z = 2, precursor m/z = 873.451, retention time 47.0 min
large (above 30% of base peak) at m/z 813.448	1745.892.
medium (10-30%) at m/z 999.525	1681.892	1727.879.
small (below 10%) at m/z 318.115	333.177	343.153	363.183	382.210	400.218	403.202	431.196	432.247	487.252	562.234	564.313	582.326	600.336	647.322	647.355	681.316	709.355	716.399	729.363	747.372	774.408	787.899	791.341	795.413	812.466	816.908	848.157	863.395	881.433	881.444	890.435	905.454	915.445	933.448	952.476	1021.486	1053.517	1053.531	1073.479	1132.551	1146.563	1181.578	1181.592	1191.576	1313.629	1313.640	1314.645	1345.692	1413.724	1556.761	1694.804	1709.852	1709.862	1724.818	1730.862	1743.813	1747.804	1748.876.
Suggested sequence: LGTGASLM(+15.99)WPGNIVQ(+0.98)GK
Match probability: 0.95
PTMs: oxidation on M8 and deamidation on Q15
Share of listed intensity explained: 55%
Measured neutral mass: 1744.887 Da
Residues the ladder does not order: G2-G4, G11-I13, Q15-K17
Interpreted peaks:
mz,ion
333.177,y3+
382.210,b5-H2O+
400.218,b5+
432.247,y4+
487.252,b6+
582.326,b7-H2O+
600.336,b7+
709.355,y13++
716.399,y7+
729.363,b8-H2O+
747.372,b8+
813.448,y8+
816.908,y16++
905.454,a9+
915.445,b9-H2O+
933.448,b9+
999.525,y9+
1146.563,y10+
1314.645,b13+
1413.724,b14+
1745.892,prec+

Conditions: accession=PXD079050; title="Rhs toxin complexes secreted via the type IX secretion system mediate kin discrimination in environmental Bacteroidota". In terms of species, the sample is from Chryseobacterium nematophagum. Conditions of this sample: material: culture supernatant (secreted proteins); genotype: wild type; time: overnight culture; extract: TCA precipitation. Cleavage enzyme: trypsin. The mass spectrometer was timsTOF HT.